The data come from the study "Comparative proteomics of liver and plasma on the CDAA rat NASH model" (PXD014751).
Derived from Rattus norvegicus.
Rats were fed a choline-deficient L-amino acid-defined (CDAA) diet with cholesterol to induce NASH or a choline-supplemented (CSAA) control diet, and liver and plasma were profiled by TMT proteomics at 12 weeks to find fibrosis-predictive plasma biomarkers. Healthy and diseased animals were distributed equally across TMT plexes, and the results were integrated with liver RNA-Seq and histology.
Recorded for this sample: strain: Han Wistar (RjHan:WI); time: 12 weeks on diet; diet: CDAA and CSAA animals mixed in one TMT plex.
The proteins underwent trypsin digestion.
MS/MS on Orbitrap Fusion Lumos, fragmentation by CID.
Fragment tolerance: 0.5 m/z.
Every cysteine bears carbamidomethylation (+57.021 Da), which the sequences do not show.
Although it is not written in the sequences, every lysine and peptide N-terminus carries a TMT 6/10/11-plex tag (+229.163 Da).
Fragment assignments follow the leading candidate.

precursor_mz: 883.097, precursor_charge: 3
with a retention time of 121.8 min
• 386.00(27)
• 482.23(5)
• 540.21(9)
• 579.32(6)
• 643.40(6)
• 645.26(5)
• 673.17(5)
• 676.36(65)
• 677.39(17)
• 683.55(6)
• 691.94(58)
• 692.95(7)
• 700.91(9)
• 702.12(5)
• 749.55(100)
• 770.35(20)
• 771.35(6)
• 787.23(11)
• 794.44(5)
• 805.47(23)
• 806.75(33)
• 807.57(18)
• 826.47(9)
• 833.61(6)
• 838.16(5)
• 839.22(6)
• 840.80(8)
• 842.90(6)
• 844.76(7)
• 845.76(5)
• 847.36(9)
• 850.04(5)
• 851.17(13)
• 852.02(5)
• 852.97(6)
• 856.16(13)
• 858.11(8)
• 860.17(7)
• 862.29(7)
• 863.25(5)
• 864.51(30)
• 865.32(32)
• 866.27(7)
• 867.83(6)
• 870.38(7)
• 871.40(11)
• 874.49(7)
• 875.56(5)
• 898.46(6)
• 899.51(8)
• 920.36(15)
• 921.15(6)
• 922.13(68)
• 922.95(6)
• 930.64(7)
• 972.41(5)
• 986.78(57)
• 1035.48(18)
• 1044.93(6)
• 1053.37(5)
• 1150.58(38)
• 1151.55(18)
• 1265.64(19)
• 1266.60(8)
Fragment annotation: 482.23 (y4); 579.32 (y5); 676.36 (y6); 805.47 (y7); 920.36 (y8); 1035.48 (y9); 1150.58 (y10); 1265.64 (y11); 770.35 (b5); 386.00 (b5(2+)); 898.46 (b6); 691.94 (b12(2+)); 749.55 (b13(2+)); 806.75 (b14(2+)); 864.51 (b15(2+)); 922.13 (b16(2+)); 986.78 (b17(2+)); 677.39 (y6 isotope); 771.35 (b5 isotope); 1151.55 (y10 isotope); 1266.60 (y11 isotope)
Assignment: IVRGDQPGASGDN(deam)DDDEPPPLPR
P(correct): 98%
Alternative assignments: none found
Modifications: deamidation on N13
Formula: C108[13C]4H176N31[15N]O42
Calculated monoisotopic mass: 2646.2724 Da
Share of listed intensity explained: 66%
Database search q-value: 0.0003
Protein's organism: Rattus norvegicus
Neutral mass: 2646.269 Da
Order taken from the database: I1-D5, P7-D12, P20-R23